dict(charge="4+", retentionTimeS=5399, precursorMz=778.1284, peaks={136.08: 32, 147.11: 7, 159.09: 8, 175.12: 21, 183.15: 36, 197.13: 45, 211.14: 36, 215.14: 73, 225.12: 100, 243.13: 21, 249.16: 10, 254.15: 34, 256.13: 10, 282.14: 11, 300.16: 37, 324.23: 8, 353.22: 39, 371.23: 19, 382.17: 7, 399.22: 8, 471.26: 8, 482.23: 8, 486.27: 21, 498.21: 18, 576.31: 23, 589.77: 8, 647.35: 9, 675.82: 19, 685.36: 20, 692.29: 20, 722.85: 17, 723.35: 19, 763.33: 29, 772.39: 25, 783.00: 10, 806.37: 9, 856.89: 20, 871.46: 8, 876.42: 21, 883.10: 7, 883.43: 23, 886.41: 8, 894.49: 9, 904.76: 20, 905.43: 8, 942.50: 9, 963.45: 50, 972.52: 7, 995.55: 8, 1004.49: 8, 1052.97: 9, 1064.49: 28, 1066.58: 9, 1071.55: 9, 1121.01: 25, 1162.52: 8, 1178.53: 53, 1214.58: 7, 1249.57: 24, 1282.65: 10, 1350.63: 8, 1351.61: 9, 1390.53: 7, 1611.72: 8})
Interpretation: ELGVPIIM[Oxidation]HDYLTGGFTANTSLAH[Carbamidomethyl]YC[Carbamidomethyl]R
ID confidence: 90%
Calculated monoisotopic mass: 3108.4797 Da
Intensity explained: 69%
Backbone bonds with an ion: 16 of 26
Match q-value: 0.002
Protein: Ribulose bisphosphate carboxylase large chain (rbcL, O63094)
Peak identities: 175.12: y1 | 498.21: y3 | 692.29: y4 | 763.33: y5 | 382.17: y5 2+ | 876.42: y6 | 963.45: y7 | 482.23: y7 2+ | 1064.49: y8 | 1178.53: y9 | 589.77: y9 2+ | 1249.57: y10 | 1350.63: y11 | 675.82: y11 2+ | 1611.72: y14 | 806.37: y14 2+ | 856.89: y15 2+ | 1121.01: y19 2+ | 243.13: b2 | 300.16: b3 | 399.22: b4 | 225.12: b2-H2O | 282.14: b3-H2O | 215.14: a2 | 371.23: a4 | 183.15: int(PI-CO) | 197.13: int(VP) | 211.14: int(PI) | 254.15: int(GVP) | 324.23: int(PII) | 471.26: int(PIIM[Oxidation]) | 723.35: int(PIIM[Oxidation]HD) | 136.08: immonium Y

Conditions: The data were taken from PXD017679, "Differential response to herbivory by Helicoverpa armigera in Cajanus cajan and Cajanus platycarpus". Sample: Cajanus cajan. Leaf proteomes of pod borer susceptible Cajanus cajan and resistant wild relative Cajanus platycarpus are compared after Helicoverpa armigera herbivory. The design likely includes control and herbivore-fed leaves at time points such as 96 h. The sample: material: leaf. The proteins were cleaved with trypsin. Source instrument: Q Exactive HF.